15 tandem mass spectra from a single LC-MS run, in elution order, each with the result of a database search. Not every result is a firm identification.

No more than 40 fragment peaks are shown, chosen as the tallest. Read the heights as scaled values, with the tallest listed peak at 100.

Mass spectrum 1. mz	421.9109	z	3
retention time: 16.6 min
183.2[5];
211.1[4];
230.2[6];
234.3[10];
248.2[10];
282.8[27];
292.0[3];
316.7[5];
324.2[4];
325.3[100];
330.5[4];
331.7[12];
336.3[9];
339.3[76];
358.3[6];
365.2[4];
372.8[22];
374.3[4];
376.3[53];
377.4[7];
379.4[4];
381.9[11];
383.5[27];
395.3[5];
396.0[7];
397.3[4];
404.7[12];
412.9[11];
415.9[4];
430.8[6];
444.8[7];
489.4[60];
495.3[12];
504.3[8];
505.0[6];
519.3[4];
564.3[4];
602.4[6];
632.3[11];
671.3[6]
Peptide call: no peptide assigned

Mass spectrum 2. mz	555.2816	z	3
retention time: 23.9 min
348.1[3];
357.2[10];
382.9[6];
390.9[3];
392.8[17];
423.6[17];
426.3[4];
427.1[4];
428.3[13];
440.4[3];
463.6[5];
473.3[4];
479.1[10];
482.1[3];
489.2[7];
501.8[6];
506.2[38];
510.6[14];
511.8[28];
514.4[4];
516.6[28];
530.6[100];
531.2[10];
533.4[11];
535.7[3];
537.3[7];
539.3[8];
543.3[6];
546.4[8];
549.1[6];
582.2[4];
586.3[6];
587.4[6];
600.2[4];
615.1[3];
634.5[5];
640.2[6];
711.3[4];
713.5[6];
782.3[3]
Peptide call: (tmt)-SVPSIAAATGTHS(ph)R - likely; else (tmt)-SVPSIAAATGT(ph)HSR - unlikely
Positional isomers that this scan does not fully resolve.
Annotated peaks (first sequence): 357.2 is b5++; 392.8 is b6++; 428.3 is b7++; 479.1 is y3+; 482.1 is y4-H3PO4+; 539.3 is y5-H3PO4+; 640.2 is y6-H3PO4+; 711.3 is y7-H3PO4+; 713.5 is b5+

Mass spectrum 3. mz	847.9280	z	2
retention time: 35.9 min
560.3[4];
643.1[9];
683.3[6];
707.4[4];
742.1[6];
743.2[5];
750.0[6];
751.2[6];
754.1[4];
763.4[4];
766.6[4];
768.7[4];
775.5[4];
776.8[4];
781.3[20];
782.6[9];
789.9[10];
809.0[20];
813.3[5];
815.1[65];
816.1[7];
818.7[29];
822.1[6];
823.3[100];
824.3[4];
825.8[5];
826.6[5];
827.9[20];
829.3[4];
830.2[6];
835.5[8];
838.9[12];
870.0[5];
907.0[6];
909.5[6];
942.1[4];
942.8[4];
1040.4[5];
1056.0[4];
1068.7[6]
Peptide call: unknown

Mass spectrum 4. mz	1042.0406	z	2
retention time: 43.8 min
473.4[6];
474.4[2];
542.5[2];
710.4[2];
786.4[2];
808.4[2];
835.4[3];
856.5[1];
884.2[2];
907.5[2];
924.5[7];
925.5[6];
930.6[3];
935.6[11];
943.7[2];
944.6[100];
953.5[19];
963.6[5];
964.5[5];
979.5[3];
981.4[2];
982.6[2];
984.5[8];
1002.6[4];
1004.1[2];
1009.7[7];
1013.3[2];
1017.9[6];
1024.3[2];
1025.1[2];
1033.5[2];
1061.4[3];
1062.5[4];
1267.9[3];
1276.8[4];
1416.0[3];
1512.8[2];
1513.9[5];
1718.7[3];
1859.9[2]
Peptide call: (tmt)-SPQLS(ph)LSPRPAS(ph)PK(tmt) - likely; else (tmt)-SPQLSLS(ph)PRPAS(ph)PK(tmt) - unlikely; else (tmt)-S(ph)PQLSLSPRPAS(ph)PK(tmt) - unlikely
Positional isomers that this scan does not fully resolve.
Annotated peaks (first sequence): 473.4 is y2+; 474.4 is y2+ iso1; 710.4 is y5-H3PO4+; 808.4 is y5+; 924.5 is b7-H3PO4+; 935.6 is b6+; 963.6 is y7-H3PO4+; 1061.4 is y7+; 1512.8 is b12-H3PO4+

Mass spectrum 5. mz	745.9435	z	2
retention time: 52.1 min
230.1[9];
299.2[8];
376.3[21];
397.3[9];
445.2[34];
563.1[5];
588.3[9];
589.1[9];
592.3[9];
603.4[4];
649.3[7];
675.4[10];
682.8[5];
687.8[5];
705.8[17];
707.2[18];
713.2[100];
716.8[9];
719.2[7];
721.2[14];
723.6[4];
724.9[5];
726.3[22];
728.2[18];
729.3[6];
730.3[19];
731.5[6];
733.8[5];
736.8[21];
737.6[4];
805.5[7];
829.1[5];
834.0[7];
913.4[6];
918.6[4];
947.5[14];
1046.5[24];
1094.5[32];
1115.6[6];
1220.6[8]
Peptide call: (tmt)-SAGELVESLK(tmt) - possible
Annotated peaks: 376.3 is y1+; 445.2 is b3+; 588.3 is y9++; 736.8 is prec-H2O++; 1046.5 is y7+; 1115.6 is b9+

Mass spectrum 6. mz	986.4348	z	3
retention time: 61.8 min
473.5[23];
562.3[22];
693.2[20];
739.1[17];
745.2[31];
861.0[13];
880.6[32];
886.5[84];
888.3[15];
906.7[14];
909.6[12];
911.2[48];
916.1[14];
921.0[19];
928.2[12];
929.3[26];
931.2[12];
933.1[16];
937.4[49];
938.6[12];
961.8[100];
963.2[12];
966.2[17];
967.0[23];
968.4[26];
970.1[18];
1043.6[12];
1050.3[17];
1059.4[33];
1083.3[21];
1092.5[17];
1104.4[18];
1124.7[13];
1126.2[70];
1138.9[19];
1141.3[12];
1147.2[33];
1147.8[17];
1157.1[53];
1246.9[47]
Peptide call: no confident match

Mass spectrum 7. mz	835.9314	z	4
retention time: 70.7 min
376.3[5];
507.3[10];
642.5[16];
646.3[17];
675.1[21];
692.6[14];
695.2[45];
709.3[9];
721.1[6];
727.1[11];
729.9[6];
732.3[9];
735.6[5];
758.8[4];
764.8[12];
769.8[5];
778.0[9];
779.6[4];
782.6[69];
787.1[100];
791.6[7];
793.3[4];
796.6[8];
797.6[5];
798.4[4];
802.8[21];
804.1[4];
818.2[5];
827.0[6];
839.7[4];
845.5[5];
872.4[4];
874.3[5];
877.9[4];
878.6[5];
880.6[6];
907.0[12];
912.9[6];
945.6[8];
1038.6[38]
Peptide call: (tmt)-K(tmt)PITEIQDSK(tmt)DS(ph)S(ph)LLESDMK(tmt) - unlikely; else (tmt)-K(tmt)PIT(ph)EIQDSK(tmt)DSS(ph)LLESDMK(tmt) - unlikely; else (tmt)-K(tmt)PIT(ph)EIQDSK(tmt)DS(ph)SLLESDMK(tmt) - unlikely; else (tmt)-K(tmt)PIT(ph)EIQDS(ph)K(tmt)DSSLLESDMK(tmt) - unlikely
Positional isomers that this scan does not fully resolve.
Annotated peaks (first sequence): 376.3 is y1+; 507.3 is y2+; 692.6 is b8++; 709.3 is y4+; 727.1 is b9-H2O++ or b13-H3PO4+++; 779.6 is b3-H2O+; 782.6 is y16-H3PO4+++; 802.8 is b15-H3PO4+++

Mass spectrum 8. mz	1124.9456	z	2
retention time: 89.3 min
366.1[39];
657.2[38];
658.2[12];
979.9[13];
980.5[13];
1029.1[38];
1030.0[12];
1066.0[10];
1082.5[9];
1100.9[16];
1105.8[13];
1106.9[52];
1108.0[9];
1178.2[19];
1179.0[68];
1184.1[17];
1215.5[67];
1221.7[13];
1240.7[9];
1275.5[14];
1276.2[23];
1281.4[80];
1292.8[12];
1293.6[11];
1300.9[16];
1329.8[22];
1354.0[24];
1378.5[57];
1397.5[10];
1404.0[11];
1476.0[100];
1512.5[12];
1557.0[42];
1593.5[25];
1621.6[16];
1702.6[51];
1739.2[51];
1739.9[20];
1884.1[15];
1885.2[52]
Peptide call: unidentified

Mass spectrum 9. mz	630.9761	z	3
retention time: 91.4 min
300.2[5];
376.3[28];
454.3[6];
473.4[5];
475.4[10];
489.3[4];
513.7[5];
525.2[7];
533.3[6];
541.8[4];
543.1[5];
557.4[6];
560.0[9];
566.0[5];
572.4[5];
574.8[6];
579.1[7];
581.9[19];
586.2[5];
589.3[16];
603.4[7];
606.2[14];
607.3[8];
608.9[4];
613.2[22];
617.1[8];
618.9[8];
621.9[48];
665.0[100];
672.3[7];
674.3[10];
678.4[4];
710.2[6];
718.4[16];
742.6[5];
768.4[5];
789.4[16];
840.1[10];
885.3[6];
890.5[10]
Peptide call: no reliable match

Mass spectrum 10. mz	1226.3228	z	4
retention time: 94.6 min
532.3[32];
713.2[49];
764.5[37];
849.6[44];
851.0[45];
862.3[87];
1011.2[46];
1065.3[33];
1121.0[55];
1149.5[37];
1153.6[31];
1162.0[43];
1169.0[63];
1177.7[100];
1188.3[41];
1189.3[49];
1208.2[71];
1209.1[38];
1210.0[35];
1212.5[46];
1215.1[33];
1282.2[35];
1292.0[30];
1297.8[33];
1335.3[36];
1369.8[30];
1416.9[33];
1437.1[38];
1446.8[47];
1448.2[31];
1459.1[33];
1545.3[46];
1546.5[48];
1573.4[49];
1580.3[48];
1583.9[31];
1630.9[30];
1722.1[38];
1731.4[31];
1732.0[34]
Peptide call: unknown

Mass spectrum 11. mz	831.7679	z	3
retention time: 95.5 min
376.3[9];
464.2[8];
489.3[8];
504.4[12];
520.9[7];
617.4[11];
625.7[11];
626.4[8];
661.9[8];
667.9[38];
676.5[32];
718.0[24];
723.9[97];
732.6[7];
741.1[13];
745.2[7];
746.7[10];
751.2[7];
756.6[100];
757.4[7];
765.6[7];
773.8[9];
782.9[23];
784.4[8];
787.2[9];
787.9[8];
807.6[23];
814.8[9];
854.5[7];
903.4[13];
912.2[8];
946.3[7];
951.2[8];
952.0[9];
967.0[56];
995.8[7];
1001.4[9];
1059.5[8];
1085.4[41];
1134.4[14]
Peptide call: no reliable match

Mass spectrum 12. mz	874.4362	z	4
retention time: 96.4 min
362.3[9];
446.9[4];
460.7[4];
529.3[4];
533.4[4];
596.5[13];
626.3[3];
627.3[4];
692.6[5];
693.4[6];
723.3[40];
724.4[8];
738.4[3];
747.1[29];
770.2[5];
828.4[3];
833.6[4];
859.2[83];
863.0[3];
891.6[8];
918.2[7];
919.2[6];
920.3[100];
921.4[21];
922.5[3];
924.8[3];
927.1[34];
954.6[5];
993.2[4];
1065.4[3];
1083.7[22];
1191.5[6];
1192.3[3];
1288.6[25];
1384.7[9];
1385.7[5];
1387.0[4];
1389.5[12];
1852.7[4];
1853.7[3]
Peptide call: (tmt)-SET(ph)PPVPPPPPYLASYPGFPENGAPGPPISR - possible; else (tmt)-S(ph)ETPPVPPPPPYLASYPGFPENGAPGPPISR - unlikely
Positional isomers that this scan does not fully resolve.
Annotated peaks (first sequence): 362.3 is y7++ or b5-H3PO4++; 529.3 is b3-H3PO4+; 596.5 is y12++; 627.3 is b3+; 723.3 is y7+; 747.1 is y15++; 828.4 is y16++; 863.0 is y17-H2O++; 920.3 is b6+ or b15++; 993.2 is b16-H2O++; 1191.5 is y12+; 1192.3 is y12+ iso1; 1288.6 is y25++

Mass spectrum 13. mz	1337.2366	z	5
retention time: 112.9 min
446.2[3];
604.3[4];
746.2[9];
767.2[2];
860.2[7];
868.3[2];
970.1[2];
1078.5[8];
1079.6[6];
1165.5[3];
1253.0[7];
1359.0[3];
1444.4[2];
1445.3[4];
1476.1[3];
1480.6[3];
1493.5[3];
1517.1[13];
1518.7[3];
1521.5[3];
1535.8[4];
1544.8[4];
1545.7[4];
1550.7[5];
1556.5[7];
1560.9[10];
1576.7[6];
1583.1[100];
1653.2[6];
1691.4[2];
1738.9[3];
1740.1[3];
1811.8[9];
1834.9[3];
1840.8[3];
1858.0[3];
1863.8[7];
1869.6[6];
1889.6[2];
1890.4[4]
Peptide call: unknown

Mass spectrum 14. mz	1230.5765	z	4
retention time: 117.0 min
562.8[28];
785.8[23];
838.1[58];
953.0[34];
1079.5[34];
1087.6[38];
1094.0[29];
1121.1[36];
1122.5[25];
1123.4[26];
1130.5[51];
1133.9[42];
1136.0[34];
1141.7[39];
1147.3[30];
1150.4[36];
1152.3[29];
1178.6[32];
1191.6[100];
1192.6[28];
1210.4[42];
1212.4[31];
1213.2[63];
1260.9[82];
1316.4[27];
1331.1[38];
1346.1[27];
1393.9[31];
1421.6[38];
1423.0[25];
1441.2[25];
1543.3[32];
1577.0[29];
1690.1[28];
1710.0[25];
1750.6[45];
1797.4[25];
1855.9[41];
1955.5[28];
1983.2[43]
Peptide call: (tmt)-C(cam)NSRYVYDNLITPAM(ox)IC(cam)AGFLQGNVDSC(cam)QGDSGGPLVTS(ph)K(tmt) - unlikely; else (tmt)-C(cam)NSRYVYDNLITPAM(ox)IC(cam)AGFLQGNVDSC(cam)QGDSGGPLVT(ph)SK(tmt) - unlikely
Positional isomers that this scan does not fully resolve.
Annotated peaks (first sequence): 1079.5 is b16++; 1543.3 is b25-H2O++; 1797.4 is b29++; 1955.5 is b33++

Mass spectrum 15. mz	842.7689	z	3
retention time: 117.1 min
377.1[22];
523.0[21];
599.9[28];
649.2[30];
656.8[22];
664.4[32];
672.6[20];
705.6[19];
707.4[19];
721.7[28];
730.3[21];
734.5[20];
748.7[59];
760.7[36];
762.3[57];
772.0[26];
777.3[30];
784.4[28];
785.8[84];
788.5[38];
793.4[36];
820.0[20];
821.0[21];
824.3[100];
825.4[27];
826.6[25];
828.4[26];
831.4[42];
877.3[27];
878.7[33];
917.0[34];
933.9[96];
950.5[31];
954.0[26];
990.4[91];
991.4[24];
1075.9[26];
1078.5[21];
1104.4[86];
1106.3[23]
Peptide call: (tmt)-VLSTS(ph)TDLEAAVADALLLGDSR - unlikely; else (tmt)-VLS(ph)TSTDLEAAVADALLLGDSR - unlikely; else (tmt)-VLSTST(ph)DLEAAVADALLLGDSR - unlikely; else (tmt)-VLST(ph)STDLEAAVADALLLGDSR - unlikely
Positional isomers that this scan does not fully resolve.
Annotated peaks (first sequence): 377.1 is y3+; 748.7 is b12++ or y15-H2O++; 784.4 is b13++; 828.4 is b15-H3PO4++; 877.3 is b15++; 933.9 is b16++; 950.5 is y19-H3PO4++; 990.4 is b17++; 1075.9 is b19++

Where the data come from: Origin (species): Homo sapiens. The study examines how short (3 h) amino acid withdrawal remodels the phosphoproteome of cytosolic and nuclear fractions of HEK293T cells. Fractionated samples from fed and starved cells were combined by TMT labelling, enriched for phosphopeptides and split into high-pH fractions. Sample conditions: strain: HEK293T; material: cells; extract: phosphopeptide enrichment (Fe-NTA); fraction: 6. The proteins underwent trypsin digestion. Setup: Orbitrap Fusion Lumos, CID. Expect fragment mass errors of up to 0.5 m/z.